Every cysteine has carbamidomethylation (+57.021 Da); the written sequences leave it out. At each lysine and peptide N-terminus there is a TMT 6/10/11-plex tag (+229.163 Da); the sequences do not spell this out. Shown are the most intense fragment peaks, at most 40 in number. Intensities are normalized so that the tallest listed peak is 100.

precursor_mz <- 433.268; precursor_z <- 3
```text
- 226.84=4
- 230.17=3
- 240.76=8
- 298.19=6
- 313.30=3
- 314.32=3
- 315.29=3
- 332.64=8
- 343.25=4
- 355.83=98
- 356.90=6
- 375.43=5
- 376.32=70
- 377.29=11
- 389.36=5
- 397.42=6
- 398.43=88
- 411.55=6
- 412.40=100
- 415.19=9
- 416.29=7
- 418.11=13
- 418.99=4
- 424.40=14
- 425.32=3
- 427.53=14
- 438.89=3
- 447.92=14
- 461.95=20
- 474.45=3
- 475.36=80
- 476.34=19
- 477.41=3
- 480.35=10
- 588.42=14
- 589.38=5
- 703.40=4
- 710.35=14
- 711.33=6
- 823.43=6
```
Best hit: HDLDLVK
Confidence: 95%
Alternatives: n/a
Mods: only the fixed ones; Molecular formula: C53[13C]8H102N12[15N]2O16; Cleavages seen: 4 of 6; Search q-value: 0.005; Source protein: Putative uncharacterized protein MYH16 (MYH16, Q9H6N6); Measured neutral mass: 1296.782 Da; Residues whose order the peaks leave open: H1-L3
Annotated peaks:
376.32: y1
475.36: y2
588.42: y3
703.40: y4
298.19: b3^2
710.35: b4
355.83: b4^2
823.43: b5
412.40: b5^2
461.95: b6^2
343.25: y4-H2O^2
427.53: precursor-H2O^3
377.29: y1+i
476.34: y2+i
589.38: y3+i
711.33: b4+i

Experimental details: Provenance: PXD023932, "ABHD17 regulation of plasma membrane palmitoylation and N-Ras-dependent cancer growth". The sample was obtained from Homo sapiens. Sample details: strain: OCI-AML3; material: cells. The protease used was trypsin. MS2 fragmentation method: CID. The fragment scans are low resolution (about ±0.5 m/z).